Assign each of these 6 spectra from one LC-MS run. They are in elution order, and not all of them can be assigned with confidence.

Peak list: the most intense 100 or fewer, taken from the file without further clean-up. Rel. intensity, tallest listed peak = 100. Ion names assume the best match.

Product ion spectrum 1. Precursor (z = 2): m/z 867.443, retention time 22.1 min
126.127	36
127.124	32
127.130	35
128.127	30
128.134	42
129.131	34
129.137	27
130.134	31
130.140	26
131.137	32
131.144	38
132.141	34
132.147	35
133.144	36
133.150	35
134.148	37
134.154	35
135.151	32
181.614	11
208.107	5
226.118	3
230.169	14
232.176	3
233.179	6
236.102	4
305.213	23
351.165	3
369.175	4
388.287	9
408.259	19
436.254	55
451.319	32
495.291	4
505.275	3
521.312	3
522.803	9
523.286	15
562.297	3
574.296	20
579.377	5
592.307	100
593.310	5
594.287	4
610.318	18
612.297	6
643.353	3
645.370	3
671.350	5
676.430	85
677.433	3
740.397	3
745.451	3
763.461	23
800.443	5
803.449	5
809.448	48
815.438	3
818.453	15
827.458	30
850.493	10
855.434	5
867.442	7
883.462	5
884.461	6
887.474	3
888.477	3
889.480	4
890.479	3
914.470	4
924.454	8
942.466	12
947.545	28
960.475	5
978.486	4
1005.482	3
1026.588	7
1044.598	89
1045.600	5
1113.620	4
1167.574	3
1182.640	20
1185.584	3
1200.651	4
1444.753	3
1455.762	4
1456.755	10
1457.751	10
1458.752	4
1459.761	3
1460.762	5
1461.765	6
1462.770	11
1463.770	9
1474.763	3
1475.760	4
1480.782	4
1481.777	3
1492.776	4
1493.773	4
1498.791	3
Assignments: reporter ion at 126.127, reporter ion at 127.124, reporter ion at 127.130, reporter ion at 128.127, reporter ion at 128.134, reporter ion at 129.131, reporter ion at 129.137, reporter ion at 130.134, reporter ion at 130.140, reporter ion at 131.137, reporter ion at 131.144, reporter ion at 132.141, reporter ion at 132.147, reporter ion at 133.144, reporter ion at 133.150, reporter ion at 134.148, reporter ion at 134.154, reporter ion at 135.151, int. PQ at 226.118, cleaved tag at 305.213, int. PPSS at 369.175, a1 at 408.259, b1 at 436.254, y1 at 451.319, a2 at 495.291, b2-H2O at 505.275, y7²⁺ at 522.803, b2 at 523.286, y2 at 579.377, b3-H3PO4 at 592.307, b3-H3PO4 iso1 at 593.310, int. PPSSPQ at 594.287, y3 at 676.430, y3 iso1 at 677.433, y4-H2O at 745.451, y4 at 763.461, parent-H3PO4²⁺ at 818.453, y5 at 850.493, parent²⁺ at 867.442, y6 at 947.545, b7-H3PO4 at 960.475, y7-H2O at 1026.588, y7 at 1044.598, y7 iso1 at 1045.600, y8-H3PO4 at 1113.620, b9-H3PO4 at 1185.584, y9-H3PO4 at 1200.651
Candidate peptides:
  (+304.21)-MSS(+79.97)PPSSPQK(+304.21) 0.99
PTMs: a TMTpro tag on the N-terminus, phosphorylation on S3 and a TMTpro tag on K10

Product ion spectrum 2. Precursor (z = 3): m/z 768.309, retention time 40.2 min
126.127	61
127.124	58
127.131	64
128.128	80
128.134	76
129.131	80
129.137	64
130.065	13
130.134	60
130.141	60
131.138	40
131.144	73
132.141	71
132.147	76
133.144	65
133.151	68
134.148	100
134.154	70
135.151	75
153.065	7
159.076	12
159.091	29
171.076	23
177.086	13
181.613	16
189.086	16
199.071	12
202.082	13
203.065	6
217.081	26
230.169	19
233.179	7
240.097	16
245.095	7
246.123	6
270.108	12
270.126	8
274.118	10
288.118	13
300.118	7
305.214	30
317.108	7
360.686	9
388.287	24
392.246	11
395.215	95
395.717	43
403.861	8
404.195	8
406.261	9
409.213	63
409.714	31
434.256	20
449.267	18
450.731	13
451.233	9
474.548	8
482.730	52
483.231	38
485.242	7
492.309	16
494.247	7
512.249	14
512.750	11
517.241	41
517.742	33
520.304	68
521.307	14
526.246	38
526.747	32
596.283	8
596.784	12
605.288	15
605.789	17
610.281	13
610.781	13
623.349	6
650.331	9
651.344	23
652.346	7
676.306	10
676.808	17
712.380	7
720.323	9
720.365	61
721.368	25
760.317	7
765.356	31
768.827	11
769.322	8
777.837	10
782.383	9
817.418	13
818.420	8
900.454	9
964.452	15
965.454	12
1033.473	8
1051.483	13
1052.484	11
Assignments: reporter ion at 126.127, reporter ion at 127.124, reporter ion at 127.131, reporter ion at 128.128, reporter ion at 128.134, reporter ion at 129.131, reporter ion at 129.137, reporter ion at 130.134, reporter ion at 130.141, reporter ion at 131.138, reporter ion at 131.144, reporter ion at 132.141, reporter ion at 132.147, reporter ion at 133.144, reporter ion at 133.151, reporter ion at 134.148, reporter ion at 134.154, reporter ion at 135.151, y2-H2O at 159.076, immonium W at 159.091, y2 at 177.086, y3-H2O at 288.118, cleaved tag at 305.214, int. NSD at 317.108, b1 at 392.246, b2 at 449.267, a3 at 492.309, b3 at 520.304, b3 iso1 at 521.307, a4 at 623.349, b4 at 651.344, b4 iso1 at 652.346, b5-H3PO4 at 720.365, b5-H3PO4 iso1 at 721.368, b6-H3PO4 at 817.418, b6-H3PO4 iso1 at 818.420, b7-H3PO4 at 964.452, b7-H3PO4 iso1 at 965.454, b8-H3PO4 at 1051.483, b8-H3PO4 iso1 at 1052.484
Candidate peptides:
  (+304.21)-SGAMS(+79.97)PM(+15.99)SWNSDASTSEAS 0.99
PTMs: a TMTpro tag on the N-terminus, phosphorylation on S5 and oxidation on M7
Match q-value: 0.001

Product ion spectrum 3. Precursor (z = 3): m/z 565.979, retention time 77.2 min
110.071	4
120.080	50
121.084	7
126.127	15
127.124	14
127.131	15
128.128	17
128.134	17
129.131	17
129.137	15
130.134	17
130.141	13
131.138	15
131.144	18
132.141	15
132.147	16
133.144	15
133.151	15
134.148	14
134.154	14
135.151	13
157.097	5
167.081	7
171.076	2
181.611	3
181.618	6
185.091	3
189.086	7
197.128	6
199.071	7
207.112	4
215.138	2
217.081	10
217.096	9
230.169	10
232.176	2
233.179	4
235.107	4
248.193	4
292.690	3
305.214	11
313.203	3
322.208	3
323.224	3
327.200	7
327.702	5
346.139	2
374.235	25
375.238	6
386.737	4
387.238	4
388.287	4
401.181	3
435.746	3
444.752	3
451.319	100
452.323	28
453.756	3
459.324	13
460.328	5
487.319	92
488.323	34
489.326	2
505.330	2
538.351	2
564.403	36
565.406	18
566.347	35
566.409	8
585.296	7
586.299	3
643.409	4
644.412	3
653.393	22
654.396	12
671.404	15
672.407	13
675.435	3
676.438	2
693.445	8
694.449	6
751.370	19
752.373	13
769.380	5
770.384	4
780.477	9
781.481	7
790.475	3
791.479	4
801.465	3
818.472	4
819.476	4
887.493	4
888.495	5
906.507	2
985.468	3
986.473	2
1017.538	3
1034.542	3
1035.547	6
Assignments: immonium F at 120.080, immonium F iso1 at 121.084, reporter ion at 126.127, reporter ion at 127.124, reporter ion at 127.131, reporter ion at 128.128, reporter ion at 128.134, reporter ion at 129.131, reporter ion at 129.137, reporter ion at 130.134, reporter ion at 130.141, reporter ion at 131.138, reporter ion at 131.144, reporter ion at 132.141, reporter ion at 132.147, reporter ion at 133.144, reporter ion at 133.151, reporter ion at 134.148, reporter ion at 134.154, reporter ion at 135.151, int. PS-CO at 157.097, int. PS-H2O at 167.081, int. PS at 185.091, int. SE-CO at 189.086, int. SE-H2O at 199.071, int. SF-CO at 207.112, int. SE at 217.081, int. SF-H2O at 217.096, int. SF at 235.107, cleaved tag at 305.214, y1 at 451.319, y1 iso1 at 452.323, b2-H3PO4 at 487.319, b2-H3PO4 iso1 at 488.323, b2-H3PO4 iso2 at 489.326, b2 at 585.296, b2 iso1 at 586.299, b4-H3PO4 at 671.404, b4-H3PO4 iso1 at 672.407, y3-H2O at 675.435, y3-H2O iso1 at 676.438, y3 at 693.445, y3 iso1 at 694.449, b4-H2O at 751.370, b4-H2O iso1 at 752.373, b4 at 769.380, b4 iso1 at 770.384, y4 at 780.477, y4 iso1 at 781.481, b5-H3PO4 at 818.472, b5-H3PO4 iso1 at 819.476, b6-H2O at 985.468, b6-H2O iso1 at 986.473, b7-H3PO4 at 1034.542
Candidate peptides:
  (+304.21)-S(+79.97)LPSFSEIK(+304.21) 0.99
PTMs: a TMTpro tag on the N-terminus, phosphorylation on S1 and a TMTpro tag on K9
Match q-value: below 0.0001

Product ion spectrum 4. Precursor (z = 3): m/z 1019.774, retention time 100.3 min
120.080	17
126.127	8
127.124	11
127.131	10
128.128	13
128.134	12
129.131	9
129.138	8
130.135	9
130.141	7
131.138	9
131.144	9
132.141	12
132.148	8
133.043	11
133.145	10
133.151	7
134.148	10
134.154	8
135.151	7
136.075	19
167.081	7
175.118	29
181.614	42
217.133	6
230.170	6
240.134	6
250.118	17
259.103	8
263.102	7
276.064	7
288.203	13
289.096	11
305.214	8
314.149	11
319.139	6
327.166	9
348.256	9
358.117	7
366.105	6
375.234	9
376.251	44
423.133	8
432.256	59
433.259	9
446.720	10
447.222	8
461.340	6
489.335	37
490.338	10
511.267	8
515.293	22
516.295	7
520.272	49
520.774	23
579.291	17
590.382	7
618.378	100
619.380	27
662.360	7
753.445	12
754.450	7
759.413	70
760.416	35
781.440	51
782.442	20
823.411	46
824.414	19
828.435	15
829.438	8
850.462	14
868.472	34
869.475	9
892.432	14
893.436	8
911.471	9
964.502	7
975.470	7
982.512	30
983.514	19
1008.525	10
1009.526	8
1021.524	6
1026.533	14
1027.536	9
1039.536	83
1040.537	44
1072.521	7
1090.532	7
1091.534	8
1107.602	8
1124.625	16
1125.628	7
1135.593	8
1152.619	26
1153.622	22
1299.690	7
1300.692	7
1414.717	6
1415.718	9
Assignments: immonium F at 120.080, reporter ion at 126.127, reporter ion at 127.124, reporter ion at 127.131, reporter ion at 128.128, reporter ion at 128.134, reporter ion at 129.131, reporter ion at 129.138, reporter ion at 130.135, reporter ion at 130.141, reporter ion at 131.138, reporter ion at 131.144, reporter ion at 132.141, reporter ion at 132.148, immonium C(cam) at 133.043, reporter ion at 133.145, reporter ion at 133.151, reporter ion at 134.148, reporter ion at 134.154, reporter ion at 135.151, immonium Y at 136.075, y1 at 175.118, int. SNG at 259.103, int. FD at 263.102, int. DC(+57.02) at 276.064, y2 at 288.203, int. C(+57.02)Q at 289.096, cleaved tag at 305.214, a1 at 348.256, int. S(+79.97)PT at 366.105, y3 at 375.234, b1 at 376.251, int. FDC(+57.02) at 423.133, y4 at 432.256, y4 iso1 at 433.259, y8-H3PO4²⁺ at 446.720, y8-H3PO4²⁺ iso1 at 447.222, a2 at 461.340, b2 at 489.335, b2 iso1 at 490.338, y5-CH4SO at 515.293, y5-CH4SO iso1 at 516.295, y5 at 579.291, a3 at 590.382, b3 at 618.378, b3 iso1 at 619.380, y6-CH4SO at 662.360, a4 at 753.445, a4 iso1 at 754.450, y7-CH4SO at 759.413, y7-CH4SO iso1 at 760.416, b4 at 781.440, b4 iso1 at 782.442, y7 at 823.411, y7 iso1 at 824.414, b5-H2O at 850.462, b5 at 868.472, b5 iso1 at 869.475, y8-H3PO4 at 892.432, y8-H3PO4 iso1 at 893.436, b6-H2O at 964.502, b6 at 982.512, b6 iso1 at 983.514, b7-H2O at 1021.524, b7 at 1039.536, b7 iso1 at 1040.537, y10-H3PO4 at 1090.532, y10-H3PO4 iso1 at 1091.534, a8 at 1124.625, a8 iso1 at 1125.628, b8-NH3 at 1135.593, b8 at 1152.619, b8 iso1 at 1153.622, b9 at 1299.690, b9 iso1 at 1300.692, b10 at 1414.717, b10 iso1 at 1415.718
Candidate peptides:
  (+304.21)-ALEYSNGIFDC(+57.02)QS(+79.97)PTS(+79.97)PFM(+15.99)GSLR 0.98
PTMs: a TMTpro tag on the N-terminus, carbamidomethylation on C11, phosphorylation on S13, phosphorylation on S16 and oxidation on M19
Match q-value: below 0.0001

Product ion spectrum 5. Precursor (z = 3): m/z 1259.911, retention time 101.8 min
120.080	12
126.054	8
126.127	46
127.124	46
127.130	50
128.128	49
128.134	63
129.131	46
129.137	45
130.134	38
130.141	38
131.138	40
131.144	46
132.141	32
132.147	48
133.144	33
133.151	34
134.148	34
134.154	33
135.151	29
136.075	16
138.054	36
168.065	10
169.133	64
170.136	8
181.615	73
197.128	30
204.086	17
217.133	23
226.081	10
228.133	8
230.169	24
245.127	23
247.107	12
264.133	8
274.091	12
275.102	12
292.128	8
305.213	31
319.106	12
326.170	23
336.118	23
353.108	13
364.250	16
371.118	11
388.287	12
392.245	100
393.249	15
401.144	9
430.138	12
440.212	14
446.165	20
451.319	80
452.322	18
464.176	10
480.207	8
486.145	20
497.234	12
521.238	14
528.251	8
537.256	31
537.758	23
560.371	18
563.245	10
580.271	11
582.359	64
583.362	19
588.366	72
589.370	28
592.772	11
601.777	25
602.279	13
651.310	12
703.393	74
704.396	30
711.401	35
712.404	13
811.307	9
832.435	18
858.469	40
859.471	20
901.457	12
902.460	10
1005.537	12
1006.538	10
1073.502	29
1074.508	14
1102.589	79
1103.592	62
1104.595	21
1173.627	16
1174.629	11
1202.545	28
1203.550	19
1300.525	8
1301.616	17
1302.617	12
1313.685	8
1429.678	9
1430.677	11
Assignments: immonium F at 120.080, reporter ion at 126.127, reporter ion at 127.124, reporter ion at 127.130, reporter ion at 128.128, reporter ion at 128.134, reporter ion at 129.131, reporter ion at 129.137, reporter ion at 130.134, reporter ion at 130.141, reporter ion at 131.138, reporter ion at 131.144, reporter ion at 132.141, reporter ion at 132.147, reporter ion at 133.144, reporter ion at 133.151, reporter ion at 134.148, reporter ion at 134.154, reporter ion at 135.151, immonium Y at 136.075, int. PV-CO at 169.133, int. PV-CO iso1 at 170.136, int. PV at 197.128, int. PF-CO at 217.133, int. VQ at 228.133, int. PF at 245.127, int. QY-CO at 264.133, int. QY at 292.128, cleaved tag at 305.213, int. NGM(+15.99) at 319.106, int. PVE at 326.170, int. YGD at 336.118, a1 at 364.250, b1 at 392.245, b1 iso1 at 393.249, int. PVEN at 440.212, y1 at 451.319, y1 iso1 at 452.322, int. QYGD at 464.176, int. PVENG at 497.234, int. PFFE at 521.238, a3 at 560.371, y2 at 582.359, y2 iso1 at 583.362, b3 at 588.366, b3 iso1 at 589.370, b4 at 703.393, b4 iso1 at 704.396, y3 at 711.401, y3 iso1 at 712.404, b5 at 832.435, y4 at 858.469, y4 iso1 at 859.471, b6-H3PO4 at 901.457, b6-H3PO4 iso1 at 902.460, y5 at 1005.537, y5 iso1 at 1006.538, b8-H3PO4 at 1073.502, b8-H3PO4 iso1 at 1074.508, y6 at 1102.589, y6 iso1 at 1103.592, y6 iso2 at 1104.595, y7 at 1173.627, y7 iso1 at 1174.629, b9-H3PO4 at 1202.545, b9-H3PO4 iso1 at 1203.550, b9 at 1300.525, b10-H3PO4 at 1301.616, b10-H3PO4 iso1 at 1302.617, y9-CH4SO at 1313.685, b11-H3PO4 at 1429.678, b11-H3PO4 iso1 at 1430.677
Candidate peptides:
  (+304.21)-SPVDES(+79.97)GDEVQYGDVPVENGM(+15.99)APFFEMK(+304.21) 0.99
PTMs: a TMTpro tag on the N-terminus, phosphorylation on S6, oxidation on M21 and a TMTpro tag on K28
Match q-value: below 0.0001

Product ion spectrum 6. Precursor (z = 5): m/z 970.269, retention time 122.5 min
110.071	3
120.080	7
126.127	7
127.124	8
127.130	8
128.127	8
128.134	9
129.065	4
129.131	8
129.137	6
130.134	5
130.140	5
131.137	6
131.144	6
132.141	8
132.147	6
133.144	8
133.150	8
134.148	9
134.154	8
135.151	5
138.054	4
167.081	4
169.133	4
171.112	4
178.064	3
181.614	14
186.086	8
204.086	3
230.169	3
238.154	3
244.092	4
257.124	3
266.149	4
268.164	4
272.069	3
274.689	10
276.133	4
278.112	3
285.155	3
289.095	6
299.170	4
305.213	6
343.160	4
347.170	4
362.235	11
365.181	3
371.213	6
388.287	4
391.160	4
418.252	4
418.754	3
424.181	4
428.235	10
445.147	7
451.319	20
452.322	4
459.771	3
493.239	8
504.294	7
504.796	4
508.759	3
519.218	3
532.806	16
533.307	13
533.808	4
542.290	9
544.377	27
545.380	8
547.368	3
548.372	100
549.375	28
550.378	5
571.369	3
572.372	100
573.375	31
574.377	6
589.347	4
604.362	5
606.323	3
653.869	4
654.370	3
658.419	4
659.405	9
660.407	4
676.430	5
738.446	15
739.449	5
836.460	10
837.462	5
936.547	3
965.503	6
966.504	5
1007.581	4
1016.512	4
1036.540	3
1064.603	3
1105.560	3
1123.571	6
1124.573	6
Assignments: immonium F at 120.080, reporter ion at 126.127, reporter ion at 127.124, reporter ion at 127.130, reporter ion at 128.127, reporter ion at 128.134, int. AG at 129.065, reporter ion at 129.131, reporter ion at 129.137, reporter ion at 130.134, reporter ion at 130.140, reporter ion at 131.137, reporter ion at 131.144, reporter ion at 132.141, reporter ion at 132.147, reporter ion at 133.144, reporter ion at 133.150, reporter ion at 134.148, reporter ion at 134.154, reporter ion at 135.151, int. GL at 171.112, int. GQ at 186.086, int. QD at 244.092, int. QQ at 257.124, int. PVA at 268.164, y2²⁺ at 274.689, int. FQ at 276.133, int. GQV at 285.155, int. C(+57.02)Q at 289.095, int. LGQ at 299.170, cleaved tag at 305.213, int. VQD at 343.160, b1 at 362.235, int. QDF at 391.160, y1 at 451.319, y1 iso1 at 452.322, int. QDFQ at 519.218, a3 at 544.377, a3 iso1 at 545.380, y2 at 548.372, y2 iso1 at 549.375, y2 iso2 at 550.378, b3 at 572.372, b3 iso1 at 573.375, b3 iso2 at 574.377, y3-H2O at 658.419, y3-NH3 at 659.405, y3-NH3 iso1 at 660.407, y3 at 676.430, b5-H3PO4 at 738.446, b5-H3PO4 iso1 at 739.449, y4 at 836.460, y4 iso1 at 837.462, b7-H3PO4 at 936.547, y5 at 965.503, y5 iso1 at 966.504, b8-H3PO4 at 1007.581, b7-H2O at 1016.512, y6 at 1036.540, b9-H3PO4 at 1064.603, b8 at 1105.560, y7 at 1123.571, y7 iso1 at 1124.573
Candidate peptides:
  (+304.21)-GPLPS(+79.97)PTAGLEESSGQGPSS(+79.97)PVALLGQVQDFQQSAEC(+57.02)QPK(+304.21) 0.55
  (+304.21)-GPLPS(+79.97)PTAGLEESSGQGPS(+79.97)SPVALLGQVQDFQQSAEC(+57.02)QPK(+304.21) 0.10
  (+304.21)-GPLPS(+79.97)PTAGLEESS(+79.97)GQGPSSPVALLGQVQDFQQSAEC(+57.02)QPK(+304.21) 0.10
  (+304.21)-GPLPS(+79.97)PTAGLEES(+79.97)SGQGPSSPVALLGQVQDFQQSAEC(+57.02)QPK(+304.21) 0.10
The doubt is over which residue is modified.

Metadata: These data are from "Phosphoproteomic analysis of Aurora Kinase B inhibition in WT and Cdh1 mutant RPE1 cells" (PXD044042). Derived from Homo sapiens. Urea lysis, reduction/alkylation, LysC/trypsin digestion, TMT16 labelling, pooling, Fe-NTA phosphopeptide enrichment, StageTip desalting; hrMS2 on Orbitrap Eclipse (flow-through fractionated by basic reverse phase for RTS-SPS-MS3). Sample conditions: strain: RPE1; material: cells; tmt mix: wild type and Cdh1 mutant, barasertib and untreated. The digestion used trypsin. Peptides were fragmented with HCD and the spectra were recorded on Orbitrap Eclipse.